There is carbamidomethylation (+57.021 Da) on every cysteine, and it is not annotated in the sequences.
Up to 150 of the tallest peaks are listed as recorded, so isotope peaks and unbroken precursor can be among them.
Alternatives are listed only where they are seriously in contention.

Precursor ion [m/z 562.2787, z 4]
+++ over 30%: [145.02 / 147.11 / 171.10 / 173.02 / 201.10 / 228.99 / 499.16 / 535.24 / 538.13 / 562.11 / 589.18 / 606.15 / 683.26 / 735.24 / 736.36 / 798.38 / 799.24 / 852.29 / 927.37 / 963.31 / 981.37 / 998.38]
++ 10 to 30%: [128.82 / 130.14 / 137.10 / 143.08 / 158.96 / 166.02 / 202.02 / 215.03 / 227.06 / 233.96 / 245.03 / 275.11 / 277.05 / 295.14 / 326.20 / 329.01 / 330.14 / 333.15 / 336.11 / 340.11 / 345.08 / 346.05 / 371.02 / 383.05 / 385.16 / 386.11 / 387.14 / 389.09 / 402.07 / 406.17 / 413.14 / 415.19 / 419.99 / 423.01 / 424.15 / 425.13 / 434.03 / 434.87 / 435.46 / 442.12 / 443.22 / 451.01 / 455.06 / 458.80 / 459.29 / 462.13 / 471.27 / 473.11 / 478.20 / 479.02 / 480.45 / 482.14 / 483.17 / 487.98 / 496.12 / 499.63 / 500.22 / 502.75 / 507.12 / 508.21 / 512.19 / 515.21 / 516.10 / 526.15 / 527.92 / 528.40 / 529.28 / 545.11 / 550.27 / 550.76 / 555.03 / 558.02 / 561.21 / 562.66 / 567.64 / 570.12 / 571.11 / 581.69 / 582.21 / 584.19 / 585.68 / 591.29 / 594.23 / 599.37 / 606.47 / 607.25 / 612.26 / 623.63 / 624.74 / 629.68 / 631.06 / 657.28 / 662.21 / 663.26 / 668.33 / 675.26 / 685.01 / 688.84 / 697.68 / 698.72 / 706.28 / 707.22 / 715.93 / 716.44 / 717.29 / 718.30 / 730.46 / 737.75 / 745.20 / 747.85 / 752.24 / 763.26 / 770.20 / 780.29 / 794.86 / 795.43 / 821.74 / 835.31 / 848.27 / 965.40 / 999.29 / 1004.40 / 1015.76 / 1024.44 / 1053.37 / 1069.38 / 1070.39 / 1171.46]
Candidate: KESNFEIDITAAEDAINHTK
Confidence: 99%
Molecular formula: C96H152N26O36
Calculated monoisotopic mass: 2245.0863 Da
Precursor mass error: -0.2 ppm
Share of listed intensity explained: 29%
Source protein: Histidinol-phosphate aminotransferase (hisC, Q10VS0)
Position in protein: 142-161
Taxon: Trichodesmium erythraeum
Measured neutral mass: 2245.086 Da
Order taken from the database: K1-S3, N4-F5, H18-T19
Peak annotations: 147.11 is y1, 173.02 is b3^2+, 345.08 is b3, 385.16 is y3, 442.12 is b4-17, 482.14 is y4-17 or b8^2+, 499.16 is y4, 535.24 is y10^2+, 585.68 is y11^2+, 589.18 is b10^2+, 594.23 is y5-18, 606.15 is b5, 612.26 is y5, 683.26 is y6, 735.24 is b6, 736.36 is b6 M+1, 780.29 is y7-18, 798.38 is y7, 799.24 is y7 M+1, 848.27 is b7, 927.37 is y8, 963.31 is b8, 981.37 is y9-17, 998.38 is y9, 999.29 is y9 M+1, 1069.38 is y10

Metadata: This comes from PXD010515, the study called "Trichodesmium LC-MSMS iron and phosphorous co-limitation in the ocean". In terms of species, the sample is from Trichodesmium erythraeum IMS101. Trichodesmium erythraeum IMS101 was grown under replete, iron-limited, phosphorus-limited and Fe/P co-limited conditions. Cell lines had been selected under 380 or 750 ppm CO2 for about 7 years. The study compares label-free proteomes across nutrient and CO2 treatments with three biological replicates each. The sample: strain: IMS101. The proteins were cleaved with trypsin. Spectrometer: Orbitrap Fusion. The fragment scans are low resolution (about ±0.5 m/z).